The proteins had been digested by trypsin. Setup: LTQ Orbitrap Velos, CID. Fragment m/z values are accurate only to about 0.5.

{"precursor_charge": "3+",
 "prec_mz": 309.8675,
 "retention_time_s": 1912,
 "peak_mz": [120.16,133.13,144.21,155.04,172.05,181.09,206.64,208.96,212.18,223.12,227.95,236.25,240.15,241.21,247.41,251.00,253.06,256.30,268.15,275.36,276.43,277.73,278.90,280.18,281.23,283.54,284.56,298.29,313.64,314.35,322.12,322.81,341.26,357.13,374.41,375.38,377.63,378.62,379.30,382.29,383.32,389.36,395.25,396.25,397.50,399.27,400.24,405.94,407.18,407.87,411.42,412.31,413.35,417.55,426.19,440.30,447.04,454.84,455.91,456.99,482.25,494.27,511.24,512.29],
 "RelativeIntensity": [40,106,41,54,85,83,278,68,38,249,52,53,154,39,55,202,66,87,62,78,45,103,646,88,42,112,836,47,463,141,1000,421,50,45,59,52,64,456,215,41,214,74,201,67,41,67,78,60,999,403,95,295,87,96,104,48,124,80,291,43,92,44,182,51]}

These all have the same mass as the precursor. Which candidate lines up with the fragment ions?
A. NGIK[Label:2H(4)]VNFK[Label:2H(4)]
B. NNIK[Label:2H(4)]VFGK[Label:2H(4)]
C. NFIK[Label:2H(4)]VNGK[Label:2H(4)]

Option A. Matched b and y ions stand at 12 for A, 3 for B and 4 for C.

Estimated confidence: 99%
What each peak is: 298.29 [y2], 412.31 [y3], 511.24 [y4], 256.30 [y4^2], 322.12 [y5^2], 378.62 [y6^2], 407.18 [y7^2], 172.05 [b2], 133.13 [y1-H2O], 395.25 [y3-NH3], 120.16 [imm. F], 396.25 [y3-NH3 M+1], 413.35 [y3 M+1], 512.29 [y4 M+1]